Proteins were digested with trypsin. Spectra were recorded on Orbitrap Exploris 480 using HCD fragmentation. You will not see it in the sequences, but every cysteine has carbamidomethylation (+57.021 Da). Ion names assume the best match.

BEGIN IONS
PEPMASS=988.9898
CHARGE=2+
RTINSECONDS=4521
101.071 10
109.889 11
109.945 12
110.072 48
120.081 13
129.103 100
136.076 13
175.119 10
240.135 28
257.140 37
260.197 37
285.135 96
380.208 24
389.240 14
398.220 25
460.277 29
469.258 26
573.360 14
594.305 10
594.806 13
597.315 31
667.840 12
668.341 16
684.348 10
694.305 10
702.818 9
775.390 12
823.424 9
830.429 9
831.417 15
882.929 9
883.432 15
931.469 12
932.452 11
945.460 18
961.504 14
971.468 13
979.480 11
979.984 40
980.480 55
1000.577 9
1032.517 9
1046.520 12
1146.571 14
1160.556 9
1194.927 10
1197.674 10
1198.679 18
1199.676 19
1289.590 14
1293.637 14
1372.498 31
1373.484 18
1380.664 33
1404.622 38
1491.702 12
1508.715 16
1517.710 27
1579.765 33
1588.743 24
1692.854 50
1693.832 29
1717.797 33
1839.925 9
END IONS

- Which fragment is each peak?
  101.071 [imm. Q]; 110.072 [imm. H]; 120.081 [imm. F]; 257.140 [a2]; 260.197 [y2]; 285.135 [b2]; 380.208 [b3-H2O]; 389.240 [y3]; 398.220 [b3]; 460.277 [y4]; 469.258 [b4]; 573.360 [y5]; 597.315 [b5]; 684.348 [b6]; 694.305 [b12-NH3²⁺]; 702.818 [b12²⁺]; 831.417 [b7]; 931.469 [y8]; 945.460 [b8]; 979.984 [precursor-H2O²⁺]; 980.480 [precursor-NH3²⁺]; 1032.517 [y9]; 1046.520 [b9]; 1146.571 [y10]; 1160.556 [b10]; 1289.590 [b11]; 1293.637 [y11]; 1380.664 [y12]; 1404.622 [b12]; 1491.702 [y13-NH3]; 1508.715 [y13]; 1517.710 [b13]; 1579.765 [y14]; 1588.743 [b14]; 1692.854 [y15]; 1717.797 [b15]; 1839.925 [y16]

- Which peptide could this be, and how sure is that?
  HFLAQSFNTNEDIAEKL
Probability: 0.99

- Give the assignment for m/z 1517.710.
  What appears at m/z 1517.710 is b13, namely the first 13 residues (HFLAQSFNTNEDI), charge 1+.

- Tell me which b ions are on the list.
  b2, b3, b4, b5, b6, b7, b8, b9, b10, b11, b12, b13, b14 and b15.